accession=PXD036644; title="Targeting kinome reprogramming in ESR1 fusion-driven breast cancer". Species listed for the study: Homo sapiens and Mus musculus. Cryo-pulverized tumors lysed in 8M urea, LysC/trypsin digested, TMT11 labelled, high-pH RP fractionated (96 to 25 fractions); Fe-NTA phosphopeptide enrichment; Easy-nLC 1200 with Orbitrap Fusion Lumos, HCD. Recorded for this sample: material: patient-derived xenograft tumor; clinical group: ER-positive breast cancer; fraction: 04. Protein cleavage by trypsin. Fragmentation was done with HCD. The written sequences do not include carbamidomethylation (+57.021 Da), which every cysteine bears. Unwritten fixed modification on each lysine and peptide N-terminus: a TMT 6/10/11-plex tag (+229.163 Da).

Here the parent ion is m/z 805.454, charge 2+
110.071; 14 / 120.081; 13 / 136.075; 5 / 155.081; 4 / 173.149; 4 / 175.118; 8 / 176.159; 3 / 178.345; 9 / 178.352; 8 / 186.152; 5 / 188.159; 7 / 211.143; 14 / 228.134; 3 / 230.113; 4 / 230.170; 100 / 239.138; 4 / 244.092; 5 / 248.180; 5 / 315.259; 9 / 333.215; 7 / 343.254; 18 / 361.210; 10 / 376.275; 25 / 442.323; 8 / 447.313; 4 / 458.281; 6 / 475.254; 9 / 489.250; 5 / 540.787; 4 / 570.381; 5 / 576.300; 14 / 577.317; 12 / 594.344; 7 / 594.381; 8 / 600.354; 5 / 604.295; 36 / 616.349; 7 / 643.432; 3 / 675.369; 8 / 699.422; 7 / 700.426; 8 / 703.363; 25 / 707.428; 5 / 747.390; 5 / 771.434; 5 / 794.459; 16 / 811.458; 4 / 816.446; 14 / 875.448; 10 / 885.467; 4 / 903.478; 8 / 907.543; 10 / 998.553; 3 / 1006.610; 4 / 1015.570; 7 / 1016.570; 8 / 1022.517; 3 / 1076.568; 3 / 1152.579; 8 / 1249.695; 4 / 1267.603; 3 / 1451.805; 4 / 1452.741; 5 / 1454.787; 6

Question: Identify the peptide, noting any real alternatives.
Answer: MNEVISLW[+31.9898]K (prob. 90%)

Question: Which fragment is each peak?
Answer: intact tag at 230.170 | a1 at 333.215 | b1 at 361.210 | y1 at 376.275 | b2 at 475.254 | a3 at 576.300 | y2-NH3 at 577.317 | y2 at 594.344 | b3 at 604.295 | y8-H2O^2+ at 616.349 | a4 at 675.369 | b4 at 703.363 | y3 at 707.428 | y4 at 794.459 | b5 at 816.446 | b6-H2O at 885.467 | b6 at 903.478 | y5 at 907.543 | b7-H2O at 998.553 | y6 at 1006.610 | b7 at 1016.570 | y8 at 1249.695